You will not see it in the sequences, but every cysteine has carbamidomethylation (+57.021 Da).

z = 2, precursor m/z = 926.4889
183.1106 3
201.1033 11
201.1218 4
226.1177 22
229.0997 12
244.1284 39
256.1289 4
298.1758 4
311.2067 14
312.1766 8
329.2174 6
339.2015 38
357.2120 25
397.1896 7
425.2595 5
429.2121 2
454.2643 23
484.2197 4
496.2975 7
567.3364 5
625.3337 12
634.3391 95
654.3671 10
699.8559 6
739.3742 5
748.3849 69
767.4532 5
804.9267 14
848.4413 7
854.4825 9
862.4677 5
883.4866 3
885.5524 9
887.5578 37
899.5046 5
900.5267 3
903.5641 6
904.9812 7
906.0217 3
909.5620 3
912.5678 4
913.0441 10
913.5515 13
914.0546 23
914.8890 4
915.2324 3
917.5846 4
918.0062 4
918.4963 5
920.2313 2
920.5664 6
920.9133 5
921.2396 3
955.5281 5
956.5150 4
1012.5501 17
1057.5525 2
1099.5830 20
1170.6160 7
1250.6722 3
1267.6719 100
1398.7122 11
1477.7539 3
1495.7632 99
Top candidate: [Carbamyl]-LSLPMPASGTSLSAAIHR (99%)
Modified residues: carbamylation on the N-terminus | Formula: C79H134N24O25S | Error: -2.2 ppm | Bonds covered: 16 of 17 | Protein match: Growth factor receptor-bound protein 7 (GRB7, Q14451) | Location: 410-427 | Taxon: Homo sapiens | Observed mass: 1850.963 Da | Order taken from the database: H17-R18
Matched peaks:
183.1106  int SL-H2O
201.1033  int PM-CO
201.1218  int SL
226.1177  b2-H2O
229.0997  int PM
244.1284  b2
256.1289  int PAS
298.1758  int SLP
312.1766  y2
329.2174  a3
339.2015  b3-H2O
357.2120  b3
397.1896  int PMPA
425.2595  y3
429.2121  int SLPM
454.2643  b4
484.2197  int PMPAS
496.2975  y4
567.3364  y5
625.3337  y13-H2O^2+
634.3391  y13^2+
654.3671  y6
699.8559  y14^2+
739.3742  y15-H2O^2+
748.3849  y15^2+
767.4532  y7
804.9267  y16^2+
848.4413  y17^2+
854.4825  y8
955.5281  y9
1012.5501  y10
1099.5830  y11
1170.6160  y12
1267.6719  y13
1398.7122  y14
1477.7539  y15-H2O
1495.7632  y15

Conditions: The sample derives from Homo sapiens. The sample: strain: BT-474; material: cultured breast cancer cells; extract: full proteome, hydrophilic strong anion exchange fractionation; fraction: 1. The digesting enzyme was trypsin. The fragments were produced by HCD.